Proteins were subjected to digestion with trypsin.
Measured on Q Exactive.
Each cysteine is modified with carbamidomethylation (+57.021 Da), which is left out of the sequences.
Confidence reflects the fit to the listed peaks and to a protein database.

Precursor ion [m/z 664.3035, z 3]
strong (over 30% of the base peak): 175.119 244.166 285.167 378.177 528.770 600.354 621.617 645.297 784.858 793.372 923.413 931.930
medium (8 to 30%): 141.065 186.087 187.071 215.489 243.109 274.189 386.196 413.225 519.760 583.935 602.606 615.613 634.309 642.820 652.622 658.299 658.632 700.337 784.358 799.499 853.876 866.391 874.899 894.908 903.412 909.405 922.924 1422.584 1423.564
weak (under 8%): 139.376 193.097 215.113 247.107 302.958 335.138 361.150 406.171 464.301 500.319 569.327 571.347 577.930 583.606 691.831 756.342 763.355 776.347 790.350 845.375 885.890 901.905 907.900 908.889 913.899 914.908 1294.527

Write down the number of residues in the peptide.
It has 18 residues.

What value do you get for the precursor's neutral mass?
Computed: 1989.889 Da. Method: (m/z − 1.00728) × 3.

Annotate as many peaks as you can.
[(175.119, "y1 +R"), (569.327, "y4 +THR"), (285.167, "y4^2+"), (386.196, "y6^2+ +SD"), (528.770, "y8^2+ +RE"), (642.820, "y10^2+ +LD"), (700.337, "y11^2+ +D"), (793.372, "y13^2+ +GE"), (874.899, "y14^2+ +Y"), (903.412, "y15^2+ +G"), (602.606, "y15^3+"), (931.930, "y16^2+ +G"), (621.617, "y16^3+"), (645.297, "y17^3+ +A"), (186.087, "b3 +GAG"), (243.109, "b4 +G"), (406.171, "b5 +Y"), (1422.584, "b14"), (908.889, "b17^2+ +THR"), (519.760, "y8-H2O^2+"), (634.309, "y10-NH3^2+"), (691.831, "y11-NH3^2+"), (756.342, "y12-NH3^2+"), (784.358, "y13-H2O^2+"), (784.858, "y13-NH3^2+"), (866.391, "y14-NH3^2+"), (894.908, "y15-NH3^2+"), (922.924, "y16-H2O^2+"), (923.413, "y16-NH3^2+"), (215.113, "a4"), (378.177, "a5"), (658.299, "parent-H2O^3+"), (658.632, "parent-NH3^3+"), (187.071, "GE internal")]

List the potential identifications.
1. GAGGYGEDLDRESDTHRR: 99%